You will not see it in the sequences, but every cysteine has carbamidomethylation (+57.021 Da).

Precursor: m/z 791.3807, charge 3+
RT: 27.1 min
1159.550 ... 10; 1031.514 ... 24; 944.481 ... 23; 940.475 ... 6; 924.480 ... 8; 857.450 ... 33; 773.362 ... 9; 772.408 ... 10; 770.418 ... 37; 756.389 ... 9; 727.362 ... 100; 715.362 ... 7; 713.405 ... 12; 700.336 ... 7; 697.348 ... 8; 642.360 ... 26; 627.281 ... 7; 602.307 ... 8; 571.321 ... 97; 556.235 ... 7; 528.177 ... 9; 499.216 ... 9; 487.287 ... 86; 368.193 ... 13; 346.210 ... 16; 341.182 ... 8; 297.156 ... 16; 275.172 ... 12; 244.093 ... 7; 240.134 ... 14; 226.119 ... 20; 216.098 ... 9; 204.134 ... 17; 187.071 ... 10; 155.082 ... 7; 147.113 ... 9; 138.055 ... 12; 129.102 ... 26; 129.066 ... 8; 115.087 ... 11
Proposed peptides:
#1 EKEQSLGPASGEGASSSGAAPQAAGK, 0.99
Modified residues: none
Theoretical neutral mass: 2371.1252 Da
Intensity explained: 60%
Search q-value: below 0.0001
From protein: Nuclear mitotic apparatus protein 1 (NUMA1, G1U6N8)
Position in protein: 1094-1119
Protein's organism: Oryctolagus cuniculus
Measured neutral mass: 2371.120 Da
Peak identities: internal-GA at 129.066 | y1-H2O at 129.102 | y1 at 147.113 | internal-GP at 155.082 | internal-GE at 187.071 | y2 at 204.134 | internal-QS at 216.098 | internal-PQ at 226.119 | b2-H2O at 240.134 | internal-GEG at 244.093 | y3 at 275.172 | internal-APQ at 297.156 | y4 at 346.210 | internal-AAPQ at 368.193 | internal-PASGEG at 499.216 | y6 at 571.321 | b13-NH3++ at 627.281 | y7 at 642.360 | b6-H2O at 697.348 | b6 at 715.362 | y9 at 770.418 | y10 at 857.450 | b9 at 940.475 | y11 at 944.481 | y12 at 1031.514

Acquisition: Biological source: Oryctolagus cuniculus. Sample conditions: material: brain-derived extracellular vesicles. The protease here was trypsin. Instrument used: Orbitrap Exploris 240.